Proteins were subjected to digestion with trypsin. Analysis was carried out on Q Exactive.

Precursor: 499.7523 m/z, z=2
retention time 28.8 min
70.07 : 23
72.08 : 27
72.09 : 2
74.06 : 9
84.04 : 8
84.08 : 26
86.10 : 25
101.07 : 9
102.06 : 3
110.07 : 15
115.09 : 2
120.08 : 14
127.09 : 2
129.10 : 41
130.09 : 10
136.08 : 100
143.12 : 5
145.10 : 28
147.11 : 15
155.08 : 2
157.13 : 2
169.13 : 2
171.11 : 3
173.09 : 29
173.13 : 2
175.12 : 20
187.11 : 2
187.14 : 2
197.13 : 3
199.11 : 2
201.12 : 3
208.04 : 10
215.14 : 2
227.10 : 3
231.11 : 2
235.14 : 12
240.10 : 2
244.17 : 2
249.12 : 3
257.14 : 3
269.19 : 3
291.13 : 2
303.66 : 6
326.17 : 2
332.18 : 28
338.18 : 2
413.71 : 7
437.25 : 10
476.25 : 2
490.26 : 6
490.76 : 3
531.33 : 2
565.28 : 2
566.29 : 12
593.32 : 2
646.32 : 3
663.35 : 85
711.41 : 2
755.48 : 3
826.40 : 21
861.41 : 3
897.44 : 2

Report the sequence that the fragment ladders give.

The precursor is at m/z 499.7523, its charge is 2+, and its neutral mass is 997.490 Da.

Reading from the C-terminal end, the y series starts at water plus a proton (19.018):
y1 175.12: +156.10 = R
y2 338.18: +163.06 = Y
y3 437.25: +99.07 = V
y4 566.29: +129.04 = E
y5 663.35: +97.06 = P
y6 826.40: +163.05 = Y
y7 897.44: +71.04 = A
MH+ exceeds the last y ion by 101.06, corresponding to T

Sequence matched: TAYPEVYR (theoretical mass 997.487 Da).

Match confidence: secure, 99%
Labelled peaks: {"imm(Y)": 136.08, "y5": 663.35, "b2": 173.09, "a2": 145.10, "y5++": 332.18, "imm(V)": 72.08, "imm(P)": 70.07, "y6": 826.40, "y1": 175.12, "y4": 566.29, "y3": 437.25, "a1": 74.06, "imm(E-H2O)": 84.04, "y6++": 413.71, "y5-NH3": 646.32, "internal PE": 227.10, "imm(E)": 102.06, "internal PEV": 326.17, "y2": 338.18, "b2-H2O": 155.08, "internal PE-CO": 199.11, "y7": 897.44}